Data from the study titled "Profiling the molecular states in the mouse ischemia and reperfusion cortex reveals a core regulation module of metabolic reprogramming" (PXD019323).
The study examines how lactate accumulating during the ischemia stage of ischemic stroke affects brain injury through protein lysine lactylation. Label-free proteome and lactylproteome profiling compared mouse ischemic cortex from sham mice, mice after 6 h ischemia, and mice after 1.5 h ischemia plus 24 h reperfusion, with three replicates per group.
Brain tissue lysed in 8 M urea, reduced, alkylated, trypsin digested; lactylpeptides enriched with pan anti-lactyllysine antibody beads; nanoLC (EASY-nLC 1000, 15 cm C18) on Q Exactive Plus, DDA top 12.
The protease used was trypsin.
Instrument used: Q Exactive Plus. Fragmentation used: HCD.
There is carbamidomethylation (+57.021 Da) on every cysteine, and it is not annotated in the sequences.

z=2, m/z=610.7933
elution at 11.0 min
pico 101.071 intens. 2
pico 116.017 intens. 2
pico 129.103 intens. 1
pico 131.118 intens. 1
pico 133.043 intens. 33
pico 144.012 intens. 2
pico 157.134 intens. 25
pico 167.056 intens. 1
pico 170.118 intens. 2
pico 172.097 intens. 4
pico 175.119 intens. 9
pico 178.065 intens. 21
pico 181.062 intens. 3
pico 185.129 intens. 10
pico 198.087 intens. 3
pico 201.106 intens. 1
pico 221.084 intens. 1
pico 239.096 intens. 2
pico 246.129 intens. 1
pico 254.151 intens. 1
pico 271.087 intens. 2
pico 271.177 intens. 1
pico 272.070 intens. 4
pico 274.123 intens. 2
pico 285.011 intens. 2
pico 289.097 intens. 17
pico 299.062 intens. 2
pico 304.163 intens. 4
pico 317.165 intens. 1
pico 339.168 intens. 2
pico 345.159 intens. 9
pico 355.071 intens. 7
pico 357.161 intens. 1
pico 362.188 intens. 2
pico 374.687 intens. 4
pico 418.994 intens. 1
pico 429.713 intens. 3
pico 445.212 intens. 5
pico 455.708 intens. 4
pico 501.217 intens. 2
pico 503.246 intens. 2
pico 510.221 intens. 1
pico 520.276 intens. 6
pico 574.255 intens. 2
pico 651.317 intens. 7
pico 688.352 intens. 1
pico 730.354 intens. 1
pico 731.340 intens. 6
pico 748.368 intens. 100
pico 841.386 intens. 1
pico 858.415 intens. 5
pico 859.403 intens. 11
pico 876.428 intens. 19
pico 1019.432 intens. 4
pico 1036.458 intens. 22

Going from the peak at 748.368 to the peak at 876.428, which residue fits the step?
The residue matching the gap of 128.060 is glutamine (Q), residue mass 128.059.

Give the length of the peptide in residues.
9 residues.

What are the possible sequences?
ALCQPM[+15.9949]K[+72.0211]ER - 90%

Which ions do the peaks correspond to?
y5 at 748.368, imm(C(cam)) at 133.043, a2 at 157.134, y7 at 1036.458, y6 at 876.428, internal-CQ at 289.097, y6-NH3 at 859.403, b2 at 185.129, y1 at 175.119, b3 at 345.159, y4 at 651.317, y5-NH3 at 731.340, y6-H2O at 858.415, internal-PM[+15.9949]K[+72.0211] at 445.212, y2 at 304.163, y5²⁺ at 374.687, y7-NH3 at 1019.432, y6-H2O²⁺ at 429.713, internal-PM[+15.9949]K[+72.0211]E at 574.255, internal-LC at 274.123, imm(Q) at 101.071, y7-NH3²⁺ at 510.221, a3 at 317.165, y5-H2O at 730.354, internal-LC-CO at 246.129

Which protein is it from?
Spectrin beta chain (Sptbn2, Q68FG2), residues 1472 to 1480.